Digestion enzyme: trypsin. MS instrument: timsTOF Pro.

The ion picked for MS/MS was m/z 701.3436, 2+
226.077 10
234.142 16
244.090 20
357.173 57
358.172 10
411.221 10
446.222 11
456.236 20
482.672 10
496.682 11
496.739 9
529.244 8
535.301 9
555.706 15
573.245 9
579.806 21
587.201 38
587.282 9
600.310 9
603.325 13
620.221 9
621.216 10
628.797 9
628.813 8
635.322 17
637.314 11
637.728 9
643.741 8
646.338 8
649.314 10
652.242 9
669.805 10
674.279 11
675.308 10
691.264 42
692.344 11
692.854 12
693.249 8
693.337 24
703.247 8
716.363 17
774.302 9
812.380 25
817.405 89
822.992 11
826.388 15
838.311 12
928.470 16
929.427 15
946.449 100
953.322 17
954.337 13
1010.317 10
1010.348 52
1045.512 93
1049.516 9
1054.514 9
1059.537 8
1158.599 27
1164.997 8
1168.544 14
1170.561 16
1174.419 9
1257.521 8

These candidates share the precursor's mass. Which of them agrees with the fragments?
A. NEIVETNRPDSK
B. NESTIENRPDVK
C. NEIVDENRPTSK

The answer is NEIVETNRPDSK, option A. A count of matched b and y ions gives 11 for A, 3 for B and 8 for C.

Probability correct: 0.99
Fragment matches: 946.449 y8, 1045.512 y9, 817.405 y7, 357.173 b3, 1158.599 y10, 579.806 y10^2, 244.090 b2, 456.236 b4, 716.363 y6, 635.322 y11-18^2, 234.142 y2, 929.427 y8-17, 1168.544 b10, 692.344 parent-18^2, 446.222 y4, 226.077 b2-18